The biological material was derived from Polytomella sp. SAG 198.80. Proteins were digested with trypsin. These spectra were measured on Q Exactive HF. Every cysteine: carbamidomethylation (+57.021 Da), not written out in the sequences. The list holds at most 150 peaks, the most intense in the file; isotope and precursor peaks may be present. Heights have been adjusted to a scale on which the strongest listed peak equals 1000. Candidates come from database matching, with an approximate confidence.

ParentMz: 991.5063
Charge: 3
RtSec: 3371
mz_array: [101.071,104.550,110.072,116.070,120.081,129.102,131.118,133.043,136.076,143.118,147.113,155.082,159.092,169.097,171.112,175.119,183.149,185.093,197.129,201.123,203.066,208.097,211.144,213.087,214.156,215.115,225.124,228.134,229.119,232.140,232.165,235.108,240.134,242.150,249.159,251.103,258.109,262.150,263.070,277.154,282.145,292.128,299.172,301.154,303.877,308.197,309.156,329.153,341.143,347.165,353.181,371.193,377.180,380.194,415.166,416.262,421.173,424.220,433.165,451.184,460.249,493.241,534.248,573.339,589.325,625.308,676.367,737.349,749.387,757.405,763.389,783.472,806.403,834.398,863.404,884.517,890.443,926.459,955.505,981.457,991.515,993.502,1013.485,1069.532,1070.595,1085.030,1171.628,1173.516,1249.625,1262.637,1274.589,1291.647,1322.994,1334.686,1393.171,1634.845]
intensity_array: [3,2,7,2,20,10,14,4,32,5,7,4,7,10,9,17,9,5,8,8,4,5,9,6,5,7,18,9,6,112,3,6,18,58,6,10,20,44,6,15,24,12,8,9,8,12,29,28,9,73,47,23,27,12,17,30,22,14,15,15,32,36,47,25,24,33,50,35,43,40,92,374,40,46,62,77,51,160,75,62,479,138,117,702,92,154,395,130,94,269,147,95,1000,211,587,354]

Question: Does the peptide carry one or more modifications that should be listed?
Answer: Yes: deamidation on N23.

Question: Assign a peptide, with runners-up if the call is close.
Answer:
* IQEASYIYQELGDKYTWTPLLLN[Deamidated]GR, probability 98%

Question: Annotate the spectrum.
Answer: 175.119 (y1); 232.140 (y2); 347.165 (y3); 460.249 (y4); 573.339 (y5); 783.472 (y7); 884.517 (y8); 1070.595 (y9); 1171.628 (y10); 1334.686 (y11); 1634.845 (y14); 242.150 (b2); 371.193 (b3); 215.115 (y2-NH3); 329.153 (y3-H2O); 225.124 (b2-NH3); 353.181 (b3-H2O); 424.220 (b4-H2O); 214.156 (a2); 421.173 (int. YQE); 451.184 (int. EASY); 101.071 (Q immonium); 136.076 (Y immonium); 159.092 (W immonium)